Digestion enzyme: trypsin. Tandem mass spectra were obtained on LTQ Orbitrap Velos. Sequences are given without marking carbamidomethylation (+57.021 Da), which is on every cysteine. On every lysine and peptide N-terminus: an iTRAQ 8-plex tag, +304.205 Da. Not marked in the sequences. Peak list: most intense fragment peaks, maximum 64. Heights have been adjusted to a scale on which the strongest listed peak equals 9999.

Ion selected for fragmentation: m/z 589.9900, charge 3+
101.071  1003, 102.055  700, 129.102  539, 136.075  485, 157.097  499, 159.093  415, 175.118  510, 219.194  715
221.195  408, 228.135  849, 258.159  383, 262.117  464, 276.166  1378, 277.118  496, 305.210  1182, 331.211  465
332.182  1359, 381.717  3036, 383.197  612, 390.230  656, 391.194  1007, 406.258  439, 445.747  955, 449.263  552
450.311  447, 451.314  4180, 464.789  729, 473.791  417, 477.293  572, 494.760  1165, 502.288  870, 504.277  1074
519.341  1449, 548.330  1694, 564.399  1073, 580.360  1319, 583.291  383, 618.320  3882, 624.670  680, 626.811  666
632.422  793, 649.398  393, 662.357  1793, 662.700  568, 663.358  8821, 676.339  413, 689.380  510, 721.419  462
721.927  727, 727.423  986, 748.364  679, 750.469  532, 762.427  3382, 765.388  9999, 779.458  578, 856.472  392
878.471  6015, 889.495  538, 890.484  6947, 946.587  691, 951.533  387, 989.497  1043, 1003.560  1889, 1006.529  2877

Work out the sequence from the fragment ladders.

Neutral mass 1766.948 Da (precursor m/z 589.9900, 3+).

Reading from the C-terminal end, the y series starts at water plus a proton (19.018):
y1 175.118: +156.100 = R
y2 276.166: +101.048 = T
y3 391.194: +115.028 = D
y4 504.277: +113.083 = L/I
y5 618.320: +114.043 = N
y6 765.388: +147.068 = F
y7 878.471: +113.083 = L/I
y8 1006.529: +128.058 = Q
From the last y ion to the intact peptide (MH+): 761.43 = residues left unassigned

b series, read from the N-terminus, starting from a proton (1.007):
b2 449.263: +448.256 = perhaps G + S, after taking off the terminal +304.21 (order unknown)
b3 548.330: +99.067 = V
b4 663.358: +115.028 = perhaps D
b5 762.427: +99.069 = V
b6 890.484: +128.057 = Q
b7 1003.560: +113.076 = L/I

Putting the steps together: <448.256>V<115.028>VQLFNLDTR. This is not a full sequence. Mass does not tell L from I, so L stands for either.

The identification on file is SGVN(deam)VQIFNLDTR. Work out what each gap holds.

- (itraq8)-SG: calculated 448.259, observed 448.256
- N(deam): calculated 115.027, observed 115.028
Peptide mass: 1766.947 Da (calculated).

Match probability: 99%
Fragment ions:
101.071	Imm-Q
129.102	internal GV-28
157.097	internal GV
175.118	y1
228.135	internal VQ
258.159	y2-18
262.117	internal FN
276.166	y2
305.210	tag ion
383.197	y6(2+)
391.194	y3
449.263	b2
494.760	y8-18(2+)
504.277	y4
548.330	b3
618.320	y5
663.358	b4
748.364	y6-17
762.427	b5
765.388	y6
878.471	y7
890.484	b6
989.497	y8-17
1003.560	b7
1006.529	y8